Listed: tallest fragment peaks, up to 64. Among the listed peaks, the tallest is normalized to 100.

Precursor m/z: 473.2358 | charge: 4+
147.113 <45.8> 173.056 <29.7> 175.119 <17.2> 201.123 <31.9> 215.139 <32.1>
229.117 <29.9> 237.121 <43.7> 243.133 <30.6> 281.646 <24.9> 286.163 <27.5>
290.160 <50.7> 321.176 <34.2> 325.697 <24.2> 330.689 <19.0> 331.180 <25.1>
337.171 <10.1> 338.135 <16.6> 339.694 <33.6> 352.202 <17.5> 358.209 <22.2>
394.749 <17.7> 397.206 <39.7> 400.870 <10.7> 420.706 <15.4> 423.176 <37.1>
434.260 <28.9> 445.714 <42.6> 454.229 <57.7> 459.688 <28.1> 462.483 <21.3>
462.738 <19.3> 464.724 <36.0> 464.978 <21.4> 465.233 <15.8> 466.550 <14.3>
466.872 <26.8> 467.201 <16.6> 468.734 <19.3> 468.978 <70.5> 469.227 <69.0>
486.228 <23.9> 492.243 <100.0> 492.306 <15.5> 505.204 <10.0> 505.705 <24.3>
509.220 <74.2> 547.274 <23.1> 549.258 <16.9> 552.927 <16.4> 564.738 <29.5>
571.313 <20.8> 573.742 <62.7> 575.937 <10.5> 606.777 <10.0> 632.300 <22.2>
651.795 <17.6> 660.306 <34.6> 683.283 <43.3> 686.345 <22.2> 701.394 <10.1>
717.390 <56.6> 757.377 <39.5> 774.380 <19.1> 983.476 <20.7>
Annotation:
- 147.113: y1
- 201.123: internal LS
- 281.646: b4-NH3++
- 286.163: y5++
- 290.160: b4++
- 321.176: y3
- 330.689: b5-H2O++
- 331.180: b5-NH3++
- 337.171: b2
- 339.694: b5++
- 397.206: b6++
- 434.260: y4
- 445.714: b7-NH3++
- 454.229: b7++
- 468.734: precursor-H2O++++
- 468.978: precursor-NH3++++
- 469.227: precursor-NH3++++ M+1
- 486.228: b12+++
- 492.243: y9++
- 549.258: y10++
- 552.927: b14+++
- 571.313: y5
- 606.777: y11++
- 651.795: b11-NH3++
- 660.306: b11++
- 686.345: y6
- 757.377: y7
- 983.476: y9
Call: (+43.01)-RHNKVDNPEADHLSSK (confidence 99%)
PTMs: carbamylation on the N-terminus | Chemical formula: C77H124N28O28 | Precursor mass error: +0.1 ppm | Matched intensity: 50% | Protein: MAX gene-associated protein (MGA, Q8IWI9) | Protein positions: 429-444 | Measured neutral mass: 1888.914 Da | Stretches of unproven order: R1-H2, N3-K4, P8-E9

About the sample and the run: The sample originates from Homo sapiens. Conditions of this sample: strain: U2OS; treatment: hydroxyurea; time: 24 h; extract: His10-SUMO-2 conjugate purification (denaturing). The peptides come from proteins digested with trypsin. Fragmentation used: HCD.